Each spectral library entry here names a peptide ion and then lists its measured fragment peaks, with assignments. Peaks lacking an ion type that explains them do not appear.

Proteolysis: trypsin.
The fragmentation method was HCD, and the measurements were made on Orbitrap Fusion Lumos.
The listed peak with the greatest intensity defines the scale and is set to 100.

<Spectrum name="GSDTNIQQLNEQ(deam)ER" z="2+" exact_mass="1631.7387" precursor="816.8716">
<mass>1045.484 917.427 789.369 1028.460 1158.568 676.286 1272.612 1027.473 458.149 588.259 900.403 304.159 562.244 571.234 175.117 475.175 457.164 433.201 343.122 361.133 242.075 216.096 570.247 1255.585 899.415 200.138 331.123 217.080 260.086 560.264 514.240 313.112 716.311 228.132 772.347 659.259 808.351 444.205 699.294 1141.533 1373.656 514.735</mass>
<y>100.0 55.7 35.9 32.4 30.4 27.3 18.8 15.1 14.0 11.8 11.3 10.4 10.2 9.2 8.6 7.7 7.4 6.7 6.5 6.5 5.8 5.6 5.5 5.0 4.9 4.7 4.6 4.4 3.8 3.6 3.5 3.3 3.2 3.2 3.0 2.9 2.8 2.7 2.7 2.5 2.5 2.4</y>
<ann>"y(8)" "y(7)" "y(6)" "y(8)-NH3" "y(9)" "y(5)" "y(10)" "y(8)-H2O" "b(5)-NH3" "b(6)" "y(7)-NH3" "y(2)" "y(4)" "b(6)-NH3" "y(1)" "b(5)" "b(5)-H2O" "y(3)" "b(4)-H2O" "b(4)" "b(3)-H2O" "internal-TN" "b(6)-H2O" "y(10)-NH3" "y(7)-H2O" "internal-NI-CO" "internal-DTN" "internal-DT" "b(3)" "a(6)" "y(8)-H2O^2" "internal-DTN-H2O" "b(7)" "internal-NI" "y(6)-NH3" "y(5)-NH3" "parent-NH3^2" "internal-DTNI" "b(7)-NH3" "y(9)-NH3" "y(11)" "y(8)-NH3^2"</ann>
</Spectrum>
Estimated probability: 0.99

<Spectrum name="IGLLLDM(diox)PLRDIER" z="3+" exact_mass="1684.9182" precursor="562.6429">
<mass>786.918 701.866 284.195 645.325 175.118 417.243 171.112 449.756 531.272 588.782 778.416 777.913 692.857 881.478 143.117 304.160 758.407</mass>
<y>100.0 69.0 61.4 48.2 33.4 29.6 28.9 28.3 25.1 23.9 21.0 16.6 14.3 10.9 9.7 9.4 9.0</y>
<ann>"y(13)^2" "y(11)^2" "b(3)" "y(10)^2" "y(1)" "y(3)" "b(2)" "y(7)^2" "y(8)^2" "y(9)^2" "y(13)-H2O^2 13C" "y(13)-H2O^2" "y(11)-H2O^2" "y(7)-NH3" "a(2)" "y(2)" "y(12)^2"</ann>
</Spectrum>
Estimated probability: 0.90

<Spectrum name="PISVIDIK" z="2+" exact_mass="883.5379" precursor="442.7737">
<mass>183.148 260.195 147.112 674.403 129.101 415.216 130.085 375.221 211.143 787.485 298.174 488.305 242.185 282.180 300.190 280.164 379.232 397.242 625.351 328.185 369.247 587.372</mass>
<y>100.0 79.3 78.5 53.3 47.2 43.6 28.1 21.6 19.9 18.3 15.7 15.0 10.9 8.1 7.6 7.6 7.2 6.9 6.8 6.6 6.3 6.0</y>
<ann>"a(2)" "y(2)" "y(1)" "y(6)" "y(1)-H2O" "internal-SVID" "y(1)-NH3" "y(3)" "b(2)" "y(7)" "b(3)" "y(4)" "y(2)-H2O" "internal-ISV-H2O" "internal-ISV" "b(3)-H2O" "b(4)-H2O" "b(4)" "b(6)" "internal-VID" "a(4)" "y(5)"</ann>
</Spectrum>
Estimated probability: 0.99